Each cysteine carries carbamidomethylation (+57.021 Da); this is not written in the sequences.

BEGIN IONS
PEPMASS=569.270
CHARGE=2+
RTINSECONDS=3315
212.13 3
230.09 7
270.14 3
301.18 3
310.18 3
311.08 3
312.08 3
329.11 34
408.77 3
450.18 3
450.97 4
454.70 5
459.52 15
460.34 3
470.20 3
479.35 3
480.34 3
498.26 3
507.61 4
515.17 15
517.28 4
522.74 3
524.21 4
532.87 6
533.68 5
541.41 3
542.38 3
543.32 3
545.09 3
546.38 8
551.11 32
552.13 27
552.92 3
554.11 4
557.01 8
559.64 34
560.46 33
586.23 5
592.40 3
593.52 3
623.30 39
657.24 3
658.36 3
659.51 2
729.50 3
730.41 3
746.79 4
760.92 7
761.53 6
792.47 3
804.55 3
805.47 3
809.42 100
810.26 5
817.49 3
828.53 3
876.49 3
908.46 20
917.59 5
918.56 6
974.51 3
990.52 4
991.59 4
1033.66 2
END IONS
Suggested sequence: NDVWANQYK (prob. 99%)
Mods: none; Calculated monoisotopic mass: 1136.5251 Da; Share of listed intensity explained: 42%; Bonds covered: 5 of 8; From protein: NADH-dependent flavin oxidoreductase (NWMN_0826, A0A0H3KBS1); Protein's organism: Staphylococcus aureus; Neutral mass: 1136.525 Da; Order not shown by the fragments: N1-D2, N6-Q7, Y8-K9
Peak labels: 212.13 -> b_2-H2O+, 230.09 -> b_2+, 301.18 -> a_3+, 310.18 -> y_2+, 312.08 -> b_3-NH3+, 329.11 -> b_3+, 498.26 -> b_4-NH3+, 515.17 -> b_4+, 586.23 -> b_5+, 623.30 -> y_5+, 809.42 -> y_6+, 908.46 -> y_7+

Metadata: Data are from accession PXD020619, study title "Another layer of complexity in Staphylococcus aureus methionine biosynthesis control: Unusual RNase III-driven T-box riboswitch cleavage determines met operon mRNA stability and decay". Biological source: Staphylococcus aureus subsp. aureus str. Newman. The protease used was trypsin. Fragmentation method: CID. The fragment scans are low resolution (about ±0.5 m/z).